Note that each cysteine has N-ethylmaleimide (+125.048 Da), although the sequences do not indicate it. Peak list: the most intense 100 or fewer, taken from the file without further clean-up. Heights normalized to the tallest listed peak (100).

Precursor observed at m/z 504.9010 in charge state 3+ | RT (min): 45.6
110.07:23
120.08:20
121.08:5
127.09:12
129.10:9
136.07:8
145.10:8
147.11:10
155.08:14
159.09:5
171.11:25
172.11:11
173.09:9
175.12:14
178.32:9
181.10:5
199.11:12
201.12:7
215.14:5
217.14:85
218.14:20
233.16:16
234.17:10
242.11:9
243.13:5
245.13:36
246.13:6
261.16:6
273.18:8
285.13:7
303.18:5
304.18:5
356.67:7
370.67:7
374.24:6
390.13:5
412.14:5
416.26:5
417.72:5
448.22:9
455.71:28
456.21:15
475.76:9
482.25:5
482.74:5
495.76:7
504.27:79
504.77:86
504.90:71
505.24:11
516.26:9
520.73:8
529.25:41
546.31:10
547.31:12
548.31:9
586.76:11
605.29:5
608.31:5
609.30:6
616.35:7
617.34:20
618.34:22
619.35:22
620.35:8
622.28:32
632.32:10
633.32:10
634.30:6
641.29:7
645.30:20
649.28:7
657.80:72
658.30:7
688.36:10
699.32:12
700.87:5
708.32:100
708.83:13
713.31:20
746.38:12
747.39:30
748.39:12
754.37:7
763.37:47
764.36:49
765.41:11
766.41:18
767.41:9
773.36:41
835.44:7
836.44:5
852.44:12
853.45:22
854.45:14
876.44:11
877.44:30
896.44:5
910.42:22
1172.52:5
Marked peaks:
* 175.12 = y(1) +R
* 516.26 = y(3) +CI
* 645.30 = y(4) +E
* 773.36 = y(5) +Q
* 910.42 = y(6) +H
* 455.71 = y(6)^2
* 529.25 = y(7)^2 +F
* 1172.52 = y(8) +D
* 586.76 = y(8)^2
* 622.28 = y(9)^2 +A
* 657.80 = y(10)^2 +A
* 708.32 = y(11)^2 +T
* 199.11 = b(2) +PT
* 456.21 = b(5) +AAD
* 370.67 = b(7)^2 +FH
* 520.73 = y(7)-NH3^2
* 649.28 = y(10)-NH3^2
* 699.32 = y(11)-H2O^2
* 181.10 = b(2)-H2O
* 171.11 = a(2)
* 504.90 = p^3
* 145.10 = internal TA-CO
* 155.08 = internal TA-H2O
* 173.09 = internal TA
* 285.13 = internal FH
* 110.07 = H immonium
* 120.08 = F immonium
* 121.08 = F immonium+i
* 658.30 = y(10)^2+i
* 708.83 = y(11)^2+i
Ranking:
1) PTAADFHQECIR, 99%
PTMs: only the fixed ones
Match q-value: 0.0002
Neutral mass: 1511.681 Da
Termini: one end was not made by the enzyme
Order taken from the database: C10-I11

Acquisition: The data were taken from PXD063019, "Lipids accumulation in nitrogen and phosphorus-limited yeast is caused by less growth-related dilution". Species in the dataset: Yarrowia lipolytica and Rhodotorula toruloides. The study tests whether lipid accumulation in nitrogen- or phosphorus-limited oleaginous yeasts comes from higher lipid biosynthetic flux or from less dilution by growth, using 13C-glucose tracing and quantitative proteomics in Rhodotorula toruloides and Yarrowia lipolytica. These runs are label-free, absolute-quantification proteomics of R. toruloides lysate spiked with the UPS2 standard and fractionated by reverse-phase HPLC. Sample details: strain: IFO0880; material: cells; method: label-free data-dependent acquisition, Orbitrap Fusion Lumos. The proteins had been digested by trypsin. For these spectra the fragmentation method was HCD.